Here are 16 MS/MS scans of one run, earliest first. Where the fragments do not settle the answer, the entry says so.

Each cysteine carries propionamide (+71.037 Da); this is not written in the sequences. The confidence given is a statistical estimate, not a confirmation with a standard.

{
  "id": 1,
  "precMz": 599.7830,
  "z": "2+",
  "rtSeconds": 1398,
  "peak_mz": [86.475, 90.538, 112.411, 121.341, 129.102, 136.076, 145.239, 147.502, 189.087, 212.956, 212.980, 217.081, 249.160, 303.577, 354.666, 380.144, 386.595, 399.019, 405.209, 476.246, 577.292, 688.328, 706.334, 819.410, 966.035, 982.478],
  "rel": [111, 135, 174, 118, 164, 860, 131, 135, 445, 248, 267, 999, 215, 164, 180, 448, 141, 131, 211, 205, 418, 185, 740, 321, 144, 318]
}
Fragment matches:
mz,ion
405.209,y(4)
476.246,y(5)
577.292,y(6)
706.334,y(7)
819.410,y(8)
982.478,y(9)
217.081,b(2)
380.144,b(3)
129.102,y(1)-H2O
688.328,y(7)-H2O
189.087,a(2)
136.076,imm(Y)
Best match: SEYIETASGNK, probability 0.99
Modifications: none
Formula: C50H79N13O21
Neutral mass: 1197.551 Da

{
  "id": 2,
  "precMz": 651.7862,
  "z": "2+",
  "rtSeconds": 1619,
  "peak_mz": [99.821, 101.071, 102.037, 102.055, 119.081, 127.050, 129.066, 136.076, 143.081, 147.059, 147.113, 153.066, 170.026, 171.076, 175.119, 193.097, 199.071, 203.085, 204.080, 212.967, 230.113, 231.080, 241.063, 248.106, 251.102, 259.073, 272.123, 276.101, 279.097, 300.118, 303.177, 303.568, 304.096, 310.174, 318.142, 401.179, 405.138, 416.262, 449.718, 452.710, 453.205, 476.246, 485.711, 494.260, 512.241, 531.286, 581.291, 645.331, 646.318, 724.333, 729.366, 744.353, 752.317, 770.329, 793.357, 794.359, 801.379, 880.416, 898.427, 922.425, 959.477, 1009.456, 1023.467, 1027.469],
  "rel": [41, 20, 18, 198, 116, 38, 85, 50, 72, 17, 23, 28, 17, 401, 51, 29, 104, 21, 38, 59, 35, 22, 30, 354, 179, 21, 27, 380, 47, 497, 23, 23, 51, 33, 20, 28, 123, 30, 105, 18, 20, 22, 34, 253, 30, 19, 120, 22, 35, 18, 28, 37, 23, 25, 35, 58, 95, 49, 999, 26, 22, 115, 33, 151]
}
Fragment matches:
mz,ion
147.113,y(1)
310.174,y(2)
494.260,y(4)
581.291,y(5)
744.353,y(6)
801.379,y(7)
898.427,y(8)
449.718,y(8)^2
1027.469,y(9)
276.101,b(2)
405.138,b(3)
476.246,y(4)-H2O
880.416,y(8)-H2O
1009.456,y(9)-H2O
248.106,a(2)
251.102,internal YS
272.123,internal SPS
304.096,internal CE
318.142,internal PGY
102.055,imm(E)
136.076,imm(Y)
Best match: TCEPGYSPSYK, probability 0.99
Modifications: only the fixed ones
Formula: C57H83N13O20S
Neutral mass: 1301.558 Da

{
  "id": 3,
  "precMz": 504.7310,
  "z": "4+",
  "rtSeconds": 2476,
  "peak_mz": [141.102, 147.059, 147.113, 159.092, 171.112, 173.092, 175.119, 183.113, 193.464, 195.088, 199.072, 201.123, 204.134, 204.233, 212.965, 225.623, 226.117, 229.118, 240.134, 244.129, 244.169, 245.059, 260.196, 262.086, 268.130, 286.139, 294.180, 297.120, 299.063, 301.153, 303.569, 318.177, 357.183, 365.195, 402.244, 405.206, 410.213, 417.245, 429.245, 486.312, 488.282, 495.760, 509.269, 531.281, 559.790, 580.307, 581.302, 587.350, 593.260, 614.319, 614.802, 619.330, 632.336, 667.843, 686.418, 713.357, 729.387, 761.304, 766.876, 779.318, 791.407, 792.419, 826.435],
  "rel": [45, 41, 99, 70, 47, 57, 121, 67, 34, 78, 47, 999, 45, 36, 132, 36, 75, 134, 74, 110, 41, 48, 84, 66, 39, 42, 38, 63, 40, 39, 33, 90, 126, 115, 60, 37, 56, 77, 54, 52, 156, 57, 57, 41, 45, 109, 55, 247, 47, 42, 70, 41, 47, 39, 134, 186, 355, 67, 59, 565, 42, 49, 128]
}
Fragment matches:
mz,ion
175.119,y(1)
402.244,y(3)
531.281,y(4)
632.336,y(5)
729.387,y(6)
365.195,y(6)^2
429.245,y(7)^2
766.876,y(12)^2
614.319,y(5)-H2O
614.802,y(10)-NH3^2
262.086,a(2)
159.092,imm(W)
Best match: DCGHWTQMEKPTELNR, probability 0.90
Modifications: only the fixed ones
Formula: C84H130N26O28S2
Neutral mass: 2014.895 Da

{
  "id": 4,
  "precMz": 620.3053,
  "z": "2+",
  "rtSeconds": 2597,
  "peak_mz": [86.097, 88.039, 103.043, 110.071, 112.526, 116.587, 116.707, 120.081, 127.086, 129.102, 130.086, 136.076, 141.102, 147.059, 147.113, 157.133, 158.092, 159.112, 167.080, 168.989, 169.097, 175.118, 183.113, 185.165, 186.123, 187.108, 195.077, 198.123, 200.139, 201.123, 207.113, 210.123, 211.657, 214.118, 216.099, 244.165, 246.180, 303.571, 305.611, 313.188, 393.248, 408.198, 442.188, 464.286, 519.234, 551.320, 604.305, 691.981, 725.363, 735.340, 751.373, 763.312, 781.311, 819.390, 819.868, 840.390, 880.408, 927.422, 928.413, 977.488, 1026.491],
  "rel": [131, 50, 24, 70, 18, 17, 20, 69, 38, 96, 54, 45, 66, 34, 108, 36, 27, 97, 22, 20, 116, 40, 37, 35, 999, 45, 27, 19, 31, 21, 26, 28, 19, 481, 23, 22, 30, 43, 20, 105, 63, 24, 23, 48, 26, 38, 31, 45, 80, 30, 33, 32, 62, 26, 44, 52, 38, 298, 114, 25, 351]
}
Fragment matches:
mz,ion
147.113,y(1)
246.180,y(2)
393.248,y(3)
464.286,y(4)
551.320,y(5)
725.363,y(6)
840.390,y(7)
927.422,y(8)
1026.491,y(9)
214.118,b(2)
313.188,b(3)
129.102,y(1)-H2O
130.086,y(1)-NH3
186.123,a(2)
159.112,internal VS-CO
169.097,internal VS-H2O
187.108,internal VS
88.039,imm(D)
120.081,imm(F)
Best match: NVVSDCSAFVK, probability 0.99
Modifications: only the fixed ones
Formula: C53H86N14O18S
Neutral mass: 1238.596 Da

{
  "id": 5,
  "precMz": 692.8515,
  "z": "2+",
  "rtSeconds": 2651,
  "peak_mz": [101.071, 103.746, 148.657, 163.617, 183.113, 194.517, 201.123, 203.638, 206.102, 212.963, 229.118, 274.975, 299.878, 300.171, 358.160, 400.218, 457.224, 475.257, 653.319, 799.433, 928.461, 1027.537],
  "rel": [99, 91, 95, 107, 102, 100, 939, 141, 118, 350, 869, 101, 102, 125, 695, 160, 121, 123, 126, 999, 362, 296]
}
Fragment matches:
mz,ion
475.257,y(4)
799.433,y(7)
400.218,y(7)^2
928.461,y(8)
1027.537,y(9)
229.118,b(2)
358.160,b(3)
457.224,b(4)
201.123,a(2)
653.319,internal PVQQAE
101.071,imm(Q)
Best match: DLEVEPVQQAEK, probability 0.90
Modifications: none
Formula: C59H97N15O23
Neutral mass: 1383.688 Da

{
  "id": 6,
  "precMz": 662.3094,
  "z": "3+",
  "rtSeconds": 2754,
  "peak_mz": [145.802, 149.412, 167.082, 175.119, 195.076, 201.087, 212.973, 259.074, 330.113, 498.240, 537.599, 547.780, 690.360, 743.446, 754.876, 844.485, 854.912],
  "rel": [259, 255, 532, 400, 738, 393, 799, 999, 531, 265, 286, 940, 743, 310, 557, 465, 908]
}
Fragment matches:
mz,ion
175.119,y(1)
743.446,y(6)
844.485,y(7)
690.360,y(11)^2
754.876,y(12)^2
854.912,y(14)^2
259.074,b(2)-H2O
330.113,b(3)-H2O
201.087,internal AE
Best match: EM[Oxidation]AEEYDEKTNELLVR, probability 0.90
Modifications: oxidation on M2
Formula: C83H133N21O33S
Neutral mass: 1983.906 Da

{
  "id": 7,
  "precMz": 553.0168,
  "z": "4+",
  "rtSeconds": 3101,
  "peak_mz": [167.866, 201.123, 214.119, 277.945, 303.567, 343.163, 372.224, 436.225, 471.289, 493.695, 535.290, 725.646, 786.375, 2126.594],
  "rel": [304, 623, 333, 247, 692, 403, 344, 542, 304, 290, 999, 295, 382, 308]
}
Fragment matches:
mz,ion
436.225,y(4)
535.290,y(5)
343.163,b(3)
372.224,y(4)-CH4SO
471.289,y(5)-CH4SO
Best match: NDLSPTTVM[Oxidation]SEGAQNIVAAM[Oxidation]K, probability 0.60
Neutral mass: 2208.038 Da

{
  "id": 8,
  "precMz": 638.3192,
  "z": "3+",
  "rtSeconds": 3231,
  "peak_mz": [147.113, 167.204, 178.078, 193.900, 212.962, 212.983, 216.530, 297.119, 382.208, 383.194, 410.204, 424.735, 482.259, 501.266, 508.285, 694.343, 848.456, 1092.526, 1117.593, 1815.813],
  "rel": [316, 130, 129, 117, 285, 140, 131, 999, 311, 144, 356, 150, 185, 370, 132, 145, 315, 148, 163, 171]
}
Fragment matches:
mz,ion
147.113,y(1)
501.266,y(4)
848.456,y(7)
424.735,y(7)^2
1092.526,y(9)
297.119,b(3)
410.204,b(4)
382.208,a(4)
Best match: [Gln->pyro-Glu]-QGQIINPSEDPHLPQEK, probability 0.90
Modifications: cyclisation to pyroglutamate on the N-terminus
Formula: C83H129N23O29
Neutral mass: 1911.936 Da

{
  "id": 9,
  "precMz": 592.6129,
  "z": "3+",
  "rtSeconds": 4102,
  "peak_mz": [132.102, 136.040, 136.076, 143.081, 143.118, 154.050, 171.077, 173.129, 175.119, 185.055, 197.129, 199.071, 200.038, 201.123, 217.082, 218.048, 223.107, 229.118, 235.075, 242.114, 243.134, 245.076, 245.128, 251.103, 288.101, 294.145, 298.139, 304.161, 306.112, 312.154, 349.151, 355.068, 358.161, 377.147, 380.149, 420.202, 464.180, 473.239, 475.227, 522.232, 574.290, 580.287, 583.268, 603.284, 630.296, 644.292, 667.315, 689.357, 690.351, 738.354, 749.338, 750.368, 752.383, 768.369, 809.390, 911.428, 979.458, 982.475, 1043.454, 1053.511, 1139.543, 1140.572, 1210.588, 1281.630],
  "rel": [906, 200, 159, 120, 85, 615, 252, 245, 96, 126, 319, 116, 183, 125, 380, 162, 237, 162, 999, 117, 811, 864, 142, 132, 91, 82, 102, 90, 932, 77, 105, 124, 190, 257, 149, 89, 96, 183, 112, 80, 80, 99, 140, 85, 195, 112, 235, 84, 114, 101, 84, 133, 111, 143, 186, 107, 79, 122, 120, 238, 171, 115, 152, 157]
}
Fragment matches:
mz,ion
132.102,y(1)
235.075,b(2)
306.112,b(3)
377.147,b(4)
464.180,b(5)
1043.454,b(11)
522.232,b(11)^2
644.292,b(13)^2
243.134,y(2)-H2O
358.161,y(3)-H2O
171.077,b(2)-CH4SO
242.114,b(3)-CH4SO
288.101,b(3)-H2O
979.458,b(11)-CH4SO
749.338,b(15)-H2O^2
349.151,a(4)
473.239,internal PFID
Best match: SM[Oxidation]AASGNLGHTPFIDEL, probability 0.90
Modifications: oxidation on M2
Formula: C76H118N20O27S
Neutral mass: 1774.817 Da

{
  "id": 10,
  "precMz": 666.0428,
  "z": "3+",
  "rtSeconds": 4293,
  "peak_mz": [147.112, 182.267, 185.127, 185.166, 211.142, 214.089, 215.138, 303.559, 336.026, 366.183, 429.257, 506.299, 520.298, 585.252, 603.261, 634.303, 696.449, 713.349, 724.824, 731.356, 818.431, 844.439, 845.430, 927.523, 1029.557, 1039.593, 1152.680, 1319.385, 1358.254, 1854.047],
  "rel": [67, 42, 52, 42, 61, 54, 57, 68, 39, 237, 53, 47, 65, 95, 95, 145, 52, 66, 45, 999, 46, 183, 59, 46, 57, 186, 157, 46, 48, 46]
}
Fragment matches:
mz,ion
147.112,y(1)
634.303,y(6)
731.356,y(7)
366.183,y(7)^2
844.439,y(8)
696.449,b(6)
1039.593,b(10)
520.298,b(10)^2
1152.680,b(11)
713.349,y(7)-H2O
185.127,internal AL
211.142,internal PL
585.252,internal PPTSSD
Best match: KPLMLIGSQALLPPTSSDK, probability 0.90
Modifications: none
Formula: C89H154N22O27S
Neutral mass: 1995.107 Da

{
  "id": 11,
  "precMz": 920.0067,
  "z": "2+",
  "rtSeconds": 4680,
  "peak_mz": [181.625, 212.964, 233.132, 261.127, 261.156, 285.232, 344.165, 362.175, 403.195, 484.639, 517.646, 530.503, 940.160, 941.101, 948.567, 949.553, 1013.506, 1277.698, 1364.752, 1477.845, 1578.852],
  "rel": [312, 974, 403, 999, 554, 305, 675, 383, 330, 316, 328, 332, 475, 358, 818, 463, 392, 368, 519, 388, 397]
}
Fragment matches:
mz,ion
261.156,y(2)
948.567,y(9)
1364.752,y(13)
1477.845,y(14)
261.127,b(2)
362.175,b(3)
1578.852,b(15)
344.165,b(3)-H2O
233.132,a(2)
Best match: M[Oxidation]LTLSTLDPAHAVLVNK, probability 0.90
Modifications: oxidation on M1
Formula: C81H139N21O25S
Neutral mass: 1837.999 Da

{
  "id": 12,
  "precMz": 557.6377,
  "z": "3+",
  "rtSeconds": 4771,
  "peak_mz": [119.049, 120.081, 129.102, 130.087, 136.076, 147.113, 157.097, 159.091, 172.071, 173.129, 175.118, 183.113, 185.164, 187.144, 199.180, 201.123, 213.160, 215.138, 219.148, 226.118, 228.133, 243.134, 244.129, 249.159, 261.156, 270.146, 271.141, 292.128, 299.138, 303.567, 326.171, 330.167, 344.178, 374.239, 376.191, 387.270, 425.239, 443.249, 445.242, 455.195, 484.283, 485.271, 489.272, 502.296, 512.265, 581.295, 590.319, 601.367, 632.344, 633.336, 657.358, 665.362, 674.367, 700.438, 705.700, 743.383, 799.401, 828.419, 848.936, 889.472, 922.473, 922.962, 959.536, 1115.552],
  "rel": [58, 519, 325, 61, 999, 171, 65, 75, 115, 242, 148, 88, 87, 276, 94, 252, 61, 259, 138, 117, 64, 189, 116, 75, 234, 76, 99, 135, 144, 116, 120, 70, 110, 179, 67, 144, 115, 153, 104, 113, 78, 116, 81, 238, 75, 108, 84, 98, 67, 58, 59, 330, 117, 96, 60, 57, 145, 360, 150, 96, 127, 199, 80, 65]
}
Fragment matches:
mz,ion
147.113,y(1)
261.156,y(2)
374.239,y(3)
502.296,y(4)
665.362,y(5)
828.419,y(6)
1115.552,y(9)
243.134,b(2)
344.178,b(3)
443.249,b(4)
129.102,y(1)-H2O
130.087,y(1)-NH3
244.129,y(2)-NH3
484.283,y(4)-H2O
485.271,y(4)-NH3
326.171,b(3)-H2O
425.239,b(4)-H2O
215.138,a(2)
173.129,internal TV-CO
183.113,internal TV-H2O
185.164,internal VI-CO
201.123,internal TV
213.160,internal VI
292.128,internal YQ
330.167,internal ETV
455.195,internal YYQ
136.076,imm(Y)
Best match: LETVISSIYYQLNK, probability 0.99
Modifications: none
Formula: C77H123N17O24
Neutral mass: 1669.891 Da
Another precursor seems to contribute: INGVFVDKEEHMQVVDLVR, 4+, precursor 557.54. Ions: y(1) 175.118, b(2) 228.133, y(3) 387.270, y(5) 601.367, y(6) 700.438, y(8) 959.536

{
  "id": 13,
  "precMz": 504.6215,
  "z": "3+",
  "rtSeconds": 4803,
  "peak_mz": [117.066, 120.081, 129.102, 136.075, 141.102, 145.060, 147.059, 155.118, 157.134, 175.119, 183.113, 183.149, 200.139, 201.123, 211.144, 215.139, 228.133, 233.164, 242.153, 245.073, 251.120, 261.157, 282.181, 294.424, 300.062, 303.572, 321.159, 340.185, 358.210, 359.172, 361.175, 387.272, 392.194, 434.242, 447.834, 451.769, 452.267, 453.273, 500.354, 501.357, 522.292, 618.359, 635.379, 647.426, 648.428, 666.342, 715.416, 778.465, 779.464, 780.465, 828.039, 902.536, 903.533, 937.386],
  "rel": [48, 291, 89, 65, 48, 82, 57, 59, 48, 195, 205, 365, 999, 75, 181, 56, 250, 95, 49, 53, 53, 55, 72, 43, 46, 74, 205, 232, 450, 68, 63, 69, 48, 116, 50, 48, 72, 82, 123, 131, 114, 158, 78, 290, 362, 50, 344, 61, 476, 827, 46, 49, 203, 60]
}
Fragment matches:
mz,ion
321.159,y(2)
434.242,y(3)
618.359,y(5)
715.416,y(6)
358.210,y(6)^2
145.060,b(2)
129.102,y(1)-H2O
666.342,b(7)-H2O
117.066,a(2)
Best match: GSPIEISLPIALCK, probability 0.90
Modifications: only the fixed ones
Formula: C68H118N16O20S
Neutral mass: 1510.843 Da
Another precursor seems to contribute: NLMFLVLR, 2+, precursor 503.30. Ions: y(1) 175.119, b(2) 228.133, b(3) 359.172, y(3) 387.272, y(4) 500.354, y(5) 647.426, y(6) 778.465

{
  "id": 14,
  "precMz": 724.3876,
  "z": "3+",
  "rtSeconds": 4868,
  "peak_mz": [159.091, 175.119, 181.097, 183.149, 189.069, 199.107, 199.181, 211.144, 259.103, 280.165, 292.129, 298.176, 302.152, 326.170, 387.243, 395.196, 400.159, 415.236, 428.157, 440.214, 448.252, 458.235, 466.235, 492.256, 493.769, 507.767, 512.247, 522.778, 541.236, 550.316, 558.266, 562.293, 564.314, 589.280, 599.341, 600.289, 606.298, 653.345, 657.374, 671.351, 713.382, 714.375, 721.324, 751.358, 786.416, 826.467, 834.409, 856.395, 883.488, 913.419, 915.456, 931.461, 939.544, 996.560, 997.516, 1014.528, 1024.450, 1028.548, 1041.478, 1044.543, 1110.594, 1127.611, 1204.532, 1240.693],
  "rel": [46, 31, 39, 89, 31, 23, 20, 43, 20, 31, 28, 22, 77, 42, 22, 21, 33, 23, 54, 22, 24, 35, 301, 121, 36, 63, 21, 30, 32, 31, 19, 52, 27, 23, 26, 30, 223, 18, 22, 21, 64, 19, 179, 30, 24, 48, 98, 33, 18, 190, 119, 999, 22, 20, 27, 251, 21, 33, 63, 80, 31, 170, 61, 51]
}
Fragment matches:
mz,ion
175.119,y(1)
492.256,y(4)
606.298,y(5)
721.324,y(6)
834.409,y(7)
931.461,y(8)
466.235,y(8)^2
1044.543,y(9)
522.778,y(9)^2
189.069,b(2)
302.152,b(3)
415.236,b(4)
657.374,b(6)
786.416,b(7)
915.456,b(8)
458.235,b(8)^2
1014.528,b(9)
507.767,b(9)^2
1127.611,b(10)
564.314,b(10)^2
1240.693,b(11)
512.247,b(5)-NH3
1110.594,b(10)-NH3
387.243,a(4)
183.149,internal LP-CO
211.144,internal LP
326.170,internal PLD
440.214,internal PLDN
Best match: MGLINKEEVLLPLDNPYGR, probability 0.99
Modifications: none
Formula: C97H159N25O29S
Neutral mass: 2170.141 Da
Another precursor seems to contribute: SNGWILPTVYQGMYNATTR, 3+, precursor 724.69. Ions: b(3) 259.103, y(4) 448.252, b(5) 558.266, y(5) 562.293, b(6) 671.351, y(7) 856.395, y(8) 913.419, y(9) 1041.478, y(10) 1204.532

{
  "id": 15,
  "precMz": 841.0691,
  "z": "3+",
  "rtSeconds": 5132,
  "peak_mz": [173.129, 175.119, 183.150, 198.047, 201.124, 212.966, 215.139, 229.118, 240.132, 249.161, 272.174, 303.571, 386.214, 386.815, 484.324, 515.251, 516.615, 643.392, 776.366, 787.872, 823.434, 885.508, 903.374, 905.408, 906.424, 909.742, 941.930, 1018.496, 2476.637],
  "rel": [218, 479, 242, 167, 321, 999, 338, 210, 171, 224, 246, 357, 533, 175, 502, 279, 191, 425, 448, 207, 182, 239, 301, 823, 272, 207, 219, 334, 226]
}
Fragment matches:
mz,ion
175.119,y(1)
386.214,y(3)
515.251,y(4)
776.366,y(6)
905.408,y(7)
1018.496,y(8)
201.124,b(2)
173.129,a(2)
Best match: ISPATM[Oxidation]LEDEITWLENFEPNR, probability 0.90
Modifications: oxidation on M6
Formula: C111H169N27O38S
Neutral mass: 2520.185 Da

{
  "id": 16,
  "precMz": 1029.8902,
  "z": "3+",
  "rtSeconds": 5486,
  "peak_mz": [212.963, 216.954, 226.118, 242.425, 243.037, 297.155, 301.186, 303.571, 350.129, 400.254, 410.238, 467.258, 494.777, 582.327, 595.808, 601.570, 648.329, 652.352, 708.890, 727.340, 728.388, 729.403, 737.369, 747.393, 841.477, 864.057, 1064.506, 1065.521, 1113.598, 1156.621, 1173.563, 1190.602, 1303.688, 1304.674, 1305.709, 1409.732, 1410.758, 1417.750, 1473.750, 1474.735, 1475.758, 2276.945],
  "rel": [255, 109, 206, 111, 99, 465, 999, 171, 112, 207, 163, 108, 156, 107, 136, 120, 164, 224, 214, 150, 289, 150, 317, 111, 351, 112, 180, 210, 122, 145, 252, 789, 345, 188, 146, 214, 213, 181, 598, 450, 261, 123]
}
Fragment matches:
mz,ion
301.186,y(3)
400.254,y(4)
648.329,y(6)
747.393,y(7)
1064.506,y(10)
1473.750,y(14)
737.369,y(14)^2
728.388,b(7)
841.477,b(8)
1190.602,b(11)
1303.688,b(12)
729.403,y(7)-H2O
1113.598,y(11)-CH4SO
1409.732,y(14)-CH4SO
226.118,internal PQ
297.155,internal PQA
410.238,internal PQAL
467.258,internal PQALG
Best match: FPLDAAIIFSDILVVPQALGMEVTM[Oxidation]VPGK, probability 0.85
Modifications: oxidation on M25
Formula: C143H231N31O40S2
Neutral mass: 3086.649 Da

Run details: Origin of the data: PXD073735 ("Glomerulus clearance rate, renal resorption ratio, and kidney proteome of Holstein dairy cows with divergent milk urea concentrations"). Derived from Bos taurus. Conditions of this sample: strain: German Holstein; material: kidney cortex and medulla; medium: total mixed ration, 15% crude protein. Protein cleavage by trypsin. The experiment used Q Exactive HF as its mass spectrometer.